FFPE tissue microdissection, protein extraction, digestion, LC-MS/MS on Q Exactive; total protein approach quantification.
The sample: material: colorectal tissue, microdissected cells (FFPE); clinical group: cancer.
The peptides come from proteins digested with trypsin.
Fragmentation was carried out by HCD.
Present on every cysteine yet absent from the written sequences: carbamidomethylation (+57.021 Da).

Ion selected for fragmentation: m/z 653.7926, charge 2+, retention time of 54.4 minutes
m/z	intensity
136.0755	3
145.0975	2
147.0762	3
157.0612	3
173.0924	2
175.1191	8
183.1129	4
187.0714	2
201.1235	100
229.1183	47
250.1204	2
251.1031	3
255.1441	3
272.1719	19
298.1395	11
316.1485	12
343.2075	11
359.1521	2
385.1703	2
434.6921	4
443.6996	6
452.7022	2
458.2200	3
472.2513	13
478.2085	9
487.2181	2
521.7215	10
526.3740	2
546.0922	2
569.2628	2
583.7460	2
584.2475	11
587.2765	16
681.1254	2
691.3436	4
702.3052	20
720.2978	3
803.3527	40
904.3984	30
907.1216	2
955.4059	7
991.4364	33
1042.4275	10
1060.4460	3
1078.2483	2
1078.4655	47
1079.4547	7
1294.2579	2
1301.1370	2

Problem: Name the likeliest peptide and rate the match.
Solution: N(+0.98)LSSTTDDEAPR
Conf.: very strong

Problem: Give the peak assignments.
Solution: y1 175.1191; y2 272.1719; y3 343.2075; y4 472.2513; y5 587.2765; y6 702.3052; y7 803.3527; y8 904.3984; y8^2 452.7022; y9 991.4364; y10 1078.4655; b2 229.1183; b3 316.1485; b7 720.2978; y2-NH3 255.1441; y5-H2O 569.2628; y8-H2O^2 443.6996; y9-H2O^2 487.2181; y10-H2O 1060.4460; b3-H2O 298.1395; b4-H2O 385.1703; a2 201.1235

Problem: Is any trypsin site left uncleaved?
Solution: No site was missed.

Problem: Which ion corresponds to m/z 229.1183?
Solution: The peak at m/z 229.1183 belongs to b2, i.e. the first 2 residues (NL), charge 1+.